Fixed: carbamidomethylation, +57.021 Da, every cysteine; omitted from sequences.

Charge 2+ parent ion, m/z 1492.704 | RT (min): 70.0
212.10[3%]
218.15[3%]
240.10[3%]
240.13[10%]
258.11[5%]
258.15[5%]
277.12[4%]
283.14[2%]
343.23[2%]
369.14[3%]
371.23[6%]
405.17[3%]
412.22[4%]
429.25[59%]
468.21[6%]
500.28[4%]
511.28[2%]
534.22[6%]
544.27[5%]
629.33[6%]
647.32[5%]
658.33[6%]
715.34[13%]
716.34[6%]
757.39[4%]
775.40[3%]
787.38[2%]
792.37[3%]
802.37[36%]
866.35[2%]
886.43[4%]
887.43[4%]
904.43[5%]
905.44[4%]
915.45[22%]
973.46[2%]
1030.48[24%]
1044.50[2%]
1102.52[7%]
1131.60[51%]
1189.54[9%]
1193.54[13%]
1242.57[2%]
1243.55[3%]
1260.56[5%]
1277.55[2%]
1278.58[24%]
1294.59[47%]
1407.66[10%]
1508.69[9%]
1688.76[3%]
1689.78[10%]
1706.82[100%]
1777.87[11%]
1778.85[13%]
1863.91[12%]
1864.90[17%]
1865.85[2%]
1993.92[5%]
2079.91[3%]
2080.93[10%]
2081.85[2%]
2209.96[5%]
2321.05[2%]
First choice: GTVIFEQESESAPTTITYDISGNDPNAK - confident, 99%
Formula: C128H198N32O50; Matched intensity: 79%; Backbone bonds with an ion: 19 of 27; Protein match: Superoxide dismutase [Cu-Zn] (SMACR_05035, A0A8S9A5J0); Location: 16-43; Observed mass: 2983.393 Da; Residues whose order the peaks leave open: G1-V3, F5-Q7, P13-T15, P25-N26, A27-K28
Peaks accounted for:
- 212.10: int PN
- 218.15: y(2)
- 240.10: int EQ-H2O
- 240.13: b(3)-H2O
- 258.11: int EQ
- 258.15: b(3)
- 277.12: int FE
- 283.14: int PNA
- 343.23: a(4)
- 371.23: b(4)
- 405.17: int FEQ
- 412.22: y(4)-NH3
- 429.25: y(4)
- 500.28: b(5)-H2O
- 534.22: int FEQE
- 544.27: y(5)
- 629.33: b(6)-H2O
- 658.33: y(6)
- 715.34: y(7)
- 757.39: b(7)-H2O
- 775.40: b(7)
- 802.37: y(8)
- 886.43: b(8)-H2O
- 887.43: b(8)-NH3
- 904.43: b(8)
- 915.45: y(9)
- 973.46: b(9)-H2O
- 1030.48: y(10)
- 1102.52: b(10)-H2O
- 1189.54: b(11)-H2O
- 1193.54: y(11)
- 1260.56: b(12)-H2O
- 1277.55: y(12)-NH3
- 1278.58: b(12)
- 1294.59: y(12)
- 1407.66: y(13)
- 1689.78: y(16)-NH3
- 1706.82: y(16)
- 1777.87: y(17)
- 1864.90: y(18)
- 1993.92: y(19)
- 2080.93: y(20)
- 2321.05: y(22)-NH3

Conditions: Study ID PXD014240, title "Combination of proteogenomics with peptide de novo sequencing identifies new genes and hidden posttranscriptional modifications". Sample species: Sordaria macrospora. Digestion was done with trypsin.